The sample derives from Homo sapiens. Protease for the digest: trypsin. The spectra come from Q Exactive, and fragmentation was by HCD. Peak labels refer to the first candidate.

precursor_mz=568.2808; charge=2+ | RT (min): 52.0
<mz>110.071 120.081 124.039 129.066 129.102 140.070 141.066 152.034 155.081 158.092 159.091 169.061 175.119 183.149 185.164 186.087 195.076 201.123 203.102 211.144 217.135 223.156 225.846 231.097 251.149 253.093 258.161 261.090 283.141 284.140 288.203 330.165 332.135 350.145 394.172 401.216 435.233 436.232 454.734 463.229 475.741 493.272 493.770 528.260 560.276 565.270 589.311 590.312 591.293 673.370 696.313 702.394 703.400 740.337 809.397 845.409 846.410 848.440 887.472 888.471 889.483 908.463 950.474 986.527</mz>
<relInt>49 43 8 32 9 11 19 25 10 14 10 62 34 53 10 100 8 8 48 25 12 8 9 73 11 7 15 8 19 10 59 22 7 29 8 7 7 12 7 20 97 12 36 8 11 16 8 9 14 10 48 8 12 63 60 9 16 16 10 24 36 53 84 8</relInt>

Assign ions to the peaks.
528.260 = y(4), 740.337 = y(6), 950.474 = y(8), 475.741 = y(8)^2+, 186.087 = b(2), 283.141 = b(3), 493.272 = b(5), 261.090 = y(2)-NH3, 169.061 = b(2)-NH3, 158.092 = a(2), 350.145 = int. PDH, 463.229 = int. LPDH, 673.370 = int. PLPDHL, 110.071 = imm(H)

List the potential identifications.
GQPLPDHLQM (98%)